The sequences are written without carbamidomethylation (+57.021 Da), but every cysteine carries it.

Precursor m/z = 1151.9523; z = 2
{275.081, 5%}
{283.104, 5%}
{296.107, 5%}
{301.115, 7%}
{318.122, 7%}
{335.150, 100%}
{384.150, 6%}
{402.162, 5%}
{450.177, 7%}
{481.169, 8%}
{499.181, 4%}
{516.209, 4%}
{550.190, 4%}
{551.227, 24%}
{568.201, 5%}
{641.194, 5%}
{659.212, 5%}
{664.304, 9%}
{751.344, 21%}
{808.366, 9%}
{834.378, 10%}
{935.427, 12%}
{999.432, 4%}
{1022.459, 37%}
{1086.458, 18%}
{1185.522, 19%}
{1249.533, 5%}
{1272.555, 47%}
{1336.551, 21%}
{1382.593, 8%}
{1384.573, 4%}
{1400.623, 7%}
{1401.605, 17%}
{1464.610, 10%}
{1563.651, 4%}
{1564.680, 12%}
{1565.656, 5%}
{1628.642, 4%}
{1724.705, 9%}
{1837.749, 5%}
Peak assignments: {"335.150": "y2 +CR", "450.177": "y3 +D", "551.227": "y4 +T", "664.304": "y5 +I", "751.344": "y6 +S", "999.432": "y8 +TM(+15.99)", "1086.458": "y9 +S", "1249.533": "y10 +Y", "1336.551": "y11 +S", "1464.610": "y12 +Q", "301.115": "b3 +N(+0.98)GQ", "402.162": "b4 +T", "516.209": "b5 +N", "318.122": "y2-NH3", "834.378": "y7-CH4SO", "935.427": "y8-CH4SO", "1022.459": "y9-CH4SO", "1185.522": "y10-CH4SO", "1272.555": "y11-CH4SO", "1837.749": "y15-CH4SO", "283.104": "b3-H2O", "384.150": "b4-H2O", "499.181": "b5-NH3", "659.212": "b6-NH3", "275.081": "NC internal"}
Interpretation: N(+0.98)GQTNCYQSYSTM(+15.99)SITDCR - very likely or NGQ(+0.98)TNCYQSYSTM(+15.99)SITDCR - long shot
The peaks do not settle the modification site.
Molecular formula: C90H139N27O38S3
Monoisotopic mass: 2301.8936 Da
Precursor error: -1.6 ppm
Cleavages seen: 13 of 18
Protein match: Ribonuclease pancreatic (RNASE1, P61823)
Position in protein: 93-111
Organism: Bos taurus
Precursor neutral mass: 2301.890 Da

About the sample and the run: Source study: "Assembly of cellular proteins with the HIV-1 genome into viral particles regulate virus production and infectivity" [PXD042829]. Taxon: Homo sapiens. The sample: strain: SupT1; material: virion RNA interactome capture eluate (oligo(dT) capture of purified viral particles). The protease used was trypsin. Analysis was carried out on Q Exactive. Charge deconvolution was applied to those fragments whose charge was readable.